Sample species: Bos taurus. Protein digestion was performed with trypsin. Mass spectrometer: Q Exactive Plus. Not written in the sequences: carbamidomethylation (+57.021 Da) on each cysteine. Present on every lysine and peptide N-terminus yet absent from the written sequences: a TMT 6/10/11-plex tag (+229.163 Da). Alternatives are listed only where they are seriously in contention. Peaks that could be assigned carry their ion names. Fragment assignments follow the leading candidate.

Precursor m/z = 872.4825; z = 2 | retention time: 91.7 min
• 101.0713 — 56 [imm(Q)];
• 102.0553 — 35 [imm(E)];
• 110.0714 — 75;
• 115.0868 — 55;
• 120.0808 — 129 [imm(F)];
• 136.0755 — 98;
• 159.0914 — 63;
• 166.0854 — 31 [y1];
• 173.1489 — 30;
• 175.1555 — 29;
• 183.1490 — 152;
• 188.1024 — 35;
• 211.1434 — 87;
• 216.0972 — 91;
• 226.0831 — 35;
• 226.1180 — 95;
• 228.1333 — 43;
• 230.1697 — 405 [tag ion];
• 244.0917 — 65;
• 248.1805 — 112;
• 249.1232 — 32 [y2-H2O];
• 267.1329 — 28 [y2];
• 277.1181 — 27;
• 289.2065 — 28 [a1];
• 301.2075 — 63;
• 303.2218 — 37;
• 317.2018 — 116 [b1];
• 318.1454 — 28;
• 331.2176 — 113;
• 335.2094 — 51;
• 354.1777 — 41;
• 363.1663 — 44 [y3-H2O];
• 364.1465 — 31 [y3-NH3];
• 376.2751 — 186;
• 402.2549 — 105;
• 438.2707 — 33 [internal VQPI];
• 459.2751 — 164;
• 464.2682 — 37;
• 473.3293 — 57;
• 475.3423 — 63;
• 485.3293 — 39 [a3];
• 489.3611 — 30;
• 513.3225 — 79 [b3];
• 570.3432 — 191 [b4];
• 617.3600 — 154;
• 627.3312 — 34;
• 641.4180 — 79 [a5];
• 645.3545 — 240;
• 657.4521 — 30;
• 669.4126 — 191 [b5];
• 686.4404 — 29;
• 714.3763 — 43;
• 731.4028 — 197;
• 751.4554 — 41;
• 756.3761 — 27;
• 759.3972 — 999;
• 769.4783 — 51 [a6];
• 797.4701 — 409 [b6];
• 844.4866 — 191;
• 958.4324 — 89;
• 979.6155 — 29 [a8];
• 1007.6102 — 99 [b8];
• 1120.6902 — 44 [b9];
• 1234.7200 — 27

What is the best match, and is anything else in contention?
1. SPVGVQPILNENTF (90%)